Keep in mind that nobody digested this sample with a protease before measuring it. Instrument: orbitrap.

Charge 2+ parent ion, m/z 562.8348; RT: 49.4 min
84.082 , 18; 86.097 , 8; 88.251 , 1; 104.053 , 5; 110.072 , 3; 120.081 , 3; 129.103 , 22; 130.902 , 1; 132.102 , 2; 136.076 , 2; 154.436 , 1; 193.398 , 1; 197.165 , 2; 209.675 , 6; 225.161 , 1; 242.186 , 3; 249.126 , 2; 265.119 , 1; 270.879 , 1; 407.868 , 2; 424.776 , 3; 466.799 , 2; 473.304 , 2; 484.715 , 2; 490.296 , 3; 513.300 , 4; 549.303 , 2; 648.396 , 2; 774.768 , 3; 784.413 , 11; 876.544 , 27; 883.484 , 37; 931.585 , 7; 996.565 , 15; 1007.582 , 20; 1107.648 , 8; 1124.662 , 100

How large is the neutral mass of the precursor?
With 1.00728 as the proton mass, (m/z − 1.00728) × 2 = 1123.655 Da.

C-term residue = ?
V, valine.

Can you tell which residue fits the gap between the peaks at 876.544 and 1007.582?
The two peaks differ by 131.038; this matches methionine (M), residue mass 131.040.

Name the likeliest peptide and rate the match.
KLVERLHMV, probability 99%

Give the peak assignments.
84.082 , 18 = K-NH3 immonium; 86.097 , 8 = L/I immonium; 88.251 , 1 = unassigned; 104.053 , 5 = M immonium; 110.072 , 3 = H immonium; 120.081 , 3 = unassigned; 129.103 , 22 = unassigned; 130.902 , 1 = unassigned; 132.102 , 2 = unassigned; 136.076 , 2 = unassigned; 154.436 , 1 = unassigned; 193.398 , 1 = unassigned; 197.165 , 2 = unassigned; 209.675 , 6 = unassigned; 225.161 , 1 = b2-NH3; 242.186 , 3 = b2; 249.126 , 2 = y2; 265.119 , 1 = unassigned; 270.879 , 1 = unassigned; 407.868 , 2 = unassigned; 424.776 , 3 = unassigned; 466.799 , 2 = unassigned; 473.304 , 2 = unassigned; 484.715 , 2 = unassigned; 490.296 , 3 = unassigned; 513.300 , 4 = unassigned; 549.303 , 2 = unassigned; 648.396 , 2 = unassigned; 774.768 , 3 = unassigned; 784.413 , 11 = y6; 876.544 , 27 = b7; 883.484 , 37 = y7; 931.585 , 7 = unassigned; 996.565 , 15 = y8; 1007.582 , 20 = b8; 1107.648 , 8 = unassigned; 1124.662 , 100 = prec

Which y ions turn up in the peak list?
y2, y6, y7 and y8.

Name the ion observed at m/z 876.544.
The m/z 876.544 peak is b7, meaning the first 7 residues (KLVERLH), charge 1+.

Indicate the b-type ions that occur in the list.
b2, b7 and b8.